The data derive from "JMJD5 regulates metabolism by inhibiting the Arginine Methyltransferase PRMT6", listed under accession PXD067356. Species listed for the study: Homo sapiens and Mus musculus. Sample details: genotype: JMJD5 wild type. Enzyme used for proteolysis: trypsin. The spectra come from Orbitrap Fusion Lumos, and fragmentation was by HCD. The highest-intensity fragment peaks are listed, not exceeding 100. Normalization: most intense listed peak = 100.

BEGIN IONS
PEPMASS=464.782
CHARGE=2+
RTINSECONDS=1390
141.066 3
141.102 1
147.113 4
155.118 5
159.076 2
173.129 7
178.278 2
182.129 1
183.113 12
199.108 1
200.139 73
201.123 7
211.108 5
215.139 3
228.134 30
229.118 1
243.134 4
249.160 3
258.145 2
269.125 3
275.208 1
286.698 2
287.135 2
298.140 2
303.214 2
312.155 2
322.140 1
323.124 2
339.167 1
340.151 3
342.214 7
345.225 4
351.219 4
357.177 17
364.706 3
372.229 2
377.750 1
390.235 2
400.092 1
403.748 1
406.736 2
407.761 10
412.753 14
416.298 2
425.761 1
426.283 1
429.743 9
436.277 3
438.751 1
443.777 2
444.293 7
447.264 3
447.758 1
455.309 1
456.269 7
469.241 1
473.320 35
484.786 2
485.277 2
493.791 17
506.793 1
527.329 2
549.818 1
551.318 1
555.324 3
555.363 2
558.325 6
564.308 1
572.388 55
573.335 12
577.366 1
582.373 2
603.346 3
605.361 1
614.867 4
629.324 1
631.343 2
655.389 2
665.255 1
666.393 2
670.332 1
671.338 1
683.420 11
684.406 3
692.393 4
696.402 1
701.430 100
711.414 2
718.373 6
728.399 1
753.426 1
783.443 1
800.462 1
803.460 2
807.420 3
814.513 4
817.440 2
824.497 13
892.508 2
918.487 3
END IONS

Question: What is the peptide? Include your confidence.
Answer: NLEVGIRK (confident)

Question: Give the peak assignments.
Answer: 147.113 -> y1+, 303.214 -> y2+, 416.298 -> y3+, 473.320 -> y4+, 572.388 -> y5+, 286.698 -> y5++, 701.430 -> y6+, 351.219 -> y6++, 814.513 -> y7+, 407.761 -> y7++, 228.134 -> b2+, 357.177 -> b3+, 455.309 -> y4-H2O+, 555.363 -> y5-NH3+, 683.420 -> y6-H2O+, 684.406 -> y6-NH3+, 342.214 -> y6-H2O++, 211.108 -> b2-NH3+, 339.167 -> b3-H2O+, 340.151 -> b3-NH3+, 200.139 -> a2+, 456.269 -> precursor-NH3++, 201.123 -> int EV-CO, 215.139 -> int LE-CO, 229.118 -> int EV, 243.134 -> int LE, 426.283 -> int VGIR

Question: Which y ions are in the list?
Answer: y1, y2, y3, y4, y5, y6 and y7.